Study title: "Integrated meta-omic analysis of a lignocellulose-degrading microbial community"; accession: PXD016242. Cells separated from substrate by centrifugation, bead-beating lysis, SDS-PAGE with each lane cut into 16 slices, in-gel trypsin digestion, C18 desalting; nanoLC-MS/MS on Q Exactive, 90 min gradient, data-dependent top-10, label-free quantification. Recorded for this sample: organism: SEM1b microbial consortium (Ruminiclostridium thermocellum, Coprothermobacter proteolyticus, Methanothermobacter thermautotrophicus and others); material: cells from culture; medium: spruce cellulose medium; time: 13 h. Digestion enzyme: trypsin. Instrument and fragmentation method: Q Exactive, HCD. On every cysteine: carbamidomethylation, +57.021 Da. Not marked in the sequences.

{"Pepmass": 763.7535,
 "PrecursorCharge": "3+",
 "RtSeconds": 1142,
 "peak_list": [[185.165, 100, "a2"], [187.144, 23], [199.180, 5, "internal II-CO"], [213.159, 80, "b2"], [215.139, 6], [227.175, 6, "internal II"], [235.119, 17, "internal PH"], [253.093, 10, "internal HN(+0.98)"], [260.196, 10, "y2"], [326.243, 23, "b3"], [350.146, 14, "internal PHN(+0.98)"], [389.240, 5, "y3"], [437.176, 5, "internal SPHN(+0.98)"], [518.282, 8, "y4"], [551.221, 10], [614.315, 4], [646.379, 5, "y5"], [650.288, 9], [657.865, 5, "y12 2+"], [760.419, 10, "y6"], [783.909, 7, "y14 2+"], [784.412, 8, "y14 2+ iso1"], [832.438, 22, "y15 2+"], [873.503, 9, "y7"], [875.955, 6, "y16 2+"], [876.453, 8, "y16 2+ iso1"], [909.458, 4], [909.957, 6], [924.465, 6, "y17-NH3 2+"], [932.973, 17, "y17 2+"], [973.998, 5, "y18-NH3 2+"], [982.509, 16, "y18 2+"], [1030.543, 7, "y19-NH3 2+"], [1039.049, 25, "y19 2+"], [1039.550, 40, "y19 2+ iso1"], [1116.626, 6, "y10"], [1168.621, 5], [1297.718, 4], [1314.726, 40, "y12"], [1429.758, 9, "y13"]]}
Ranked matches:
1. VIIVNSPHN(+0.98)PTGSVLNKEELK, probability 99%
Formula: C101H169N27O33; Calculated monoisotopic mass: 2288.2376 Da; Mass error: +0.5 ppm; Bonds covered: 15 of 20; Protein match: Aminotransferase (COPRO5265_1194, B5Y9Q5); Neutral mass: 2288.239 Da